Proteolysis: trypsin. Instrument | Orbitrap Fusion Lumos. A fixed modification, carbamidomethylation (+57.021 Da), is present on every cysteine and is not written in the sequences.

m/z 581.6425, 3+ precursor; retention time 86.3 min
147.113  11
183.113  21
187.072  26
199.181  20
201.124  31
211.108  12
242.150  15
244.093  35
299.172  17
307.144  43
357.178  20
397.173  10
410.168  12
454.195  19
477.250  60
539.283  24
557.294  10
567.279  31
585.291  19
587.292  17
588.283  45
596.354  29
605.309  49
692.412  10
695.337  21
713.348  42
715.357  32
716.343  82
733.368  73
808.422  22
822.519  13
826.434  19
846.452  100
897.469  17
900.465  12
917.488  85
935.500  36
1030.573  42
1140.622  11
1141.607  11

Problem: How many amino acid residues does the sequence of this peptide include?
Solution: 16 residues.

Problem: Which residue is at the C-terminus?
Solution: K, lysine.

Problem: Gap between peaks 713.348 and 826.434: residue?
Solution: The gap equals 113.086 and corresponds to leucine or isoleucine (L/I), which has a residue mass of 113.084.

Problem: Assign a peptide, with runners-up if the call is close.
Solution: EVGEGIQLAIQQGLCK
Certainty: 99%
Other contenders: -

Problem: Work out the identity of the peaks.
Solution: 147.113 (y(1)) | 307.144 (y(2)) | 477.250 (y(4)) | 605.309 (y(5)) | 733.368 (y(6)) | 846.452 (y(7)) | 917.488 (y(8)) | 1030.573 (y(9)) | 585.291 (b(6)) | 713.348 (b(7)) | 826.434 (b(8)) | 897.469 (b(9)) | 588.283 (y(5)-NH3) | 716.343 (y(6)-NH3) | 900.465 (y(8)-NH3) | 1141.607 (y(10)-NH3) | 211.108 (b(2)-H2O) | 397.173 (b(4)-H2O) | 454.195 (b(5)-H2O) | 567.279 (b(6)-H2O) | 695.337 (b(7)-H2O) | 808.422 (b(8)-H2O) | 201.124 (a(2)) | 557.294 (a(6)) | 187.072 (int GE) | 242.150 (int IQ) | 244.093 (int GEG) | 299.172 (int GIQ) | 357.178 (int GEGI)

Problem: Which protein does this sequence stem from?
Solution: NADP-dependent oxidoreductase domain-containing protein (g.15371, A0A1B6GJ45, Cuerna arida), residues 122 to 137.

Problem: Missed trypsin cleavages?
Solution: Missed cleavages: none.

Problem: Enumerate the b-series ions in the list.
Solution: b6, b7, b8 and b9.